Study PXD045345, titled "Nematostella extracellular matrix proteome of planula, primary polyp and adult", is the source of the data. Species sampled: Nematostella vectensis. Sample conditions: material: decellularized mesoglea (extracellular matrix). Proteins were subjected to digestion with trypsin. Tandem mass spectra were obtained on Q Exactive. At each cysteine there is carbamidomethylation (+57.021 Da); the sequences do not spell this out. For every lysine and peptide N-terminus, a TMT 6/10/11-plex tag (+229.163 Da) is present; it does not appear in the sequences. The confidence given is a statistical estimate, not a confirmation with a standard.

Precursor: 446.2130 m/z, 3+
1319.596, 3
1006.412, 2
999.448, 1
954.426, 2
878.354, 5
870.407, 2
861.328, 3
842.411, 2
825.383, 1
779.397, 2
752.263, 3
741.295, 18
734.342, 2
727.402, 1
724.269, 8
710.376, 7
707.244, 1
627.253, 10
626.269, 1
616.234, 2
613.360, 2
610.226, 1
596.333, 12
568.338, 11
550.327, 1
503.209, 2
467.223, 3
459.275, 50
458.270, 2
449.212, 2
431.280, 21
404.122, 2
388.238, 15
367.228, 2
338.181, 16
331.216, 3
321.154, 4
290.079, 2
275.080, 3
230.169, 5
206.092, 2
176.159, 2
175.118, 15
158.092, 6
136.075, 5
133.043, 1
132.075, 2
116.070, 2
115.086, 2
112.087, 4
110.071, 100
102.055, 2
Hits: {"TGAHNCQ(deam)YR": "99%"}
Mods: deamidation on Q7; Calculated mass: 1335.6193 Da; Error: -1.6 ppm; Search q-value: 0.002; From protein: Uncharacterized protein (NEMVEDRAFT_v1g212, A7SBZ1)
Ion assignments: 110.07 (imm(H)), 459.28 (b3), 431.28 (a3), 741.30 (y5), 338.18 (y2), 175.12 (y1), 388.24 (b2), 596.33 (b4), 568.34 (a4), 627.25 (y4), 724.27 (y5-NH3), 710.38 (b5), 158.09 (y1-NH3), 136.08 (imm(Y)), 230.17 (whole tag), 878.35 (y6), 321.15 (y2-NH3), 112.09 (imm(R-NH3)), 467.22 (y3), 861.33 (y6-NH3), 275.08 (int. NC), 331.22 (b1), 870.41 (b6), 842.41 (a6), 404.12 (int. NCQ(deam)), 290.08 (int. CQ(deam)), 1006.41 (y8), 449.21 (y3-H2O), 133.04 (imm(C(cam))), 999.45 (b7), 610.23 (y4-NH3)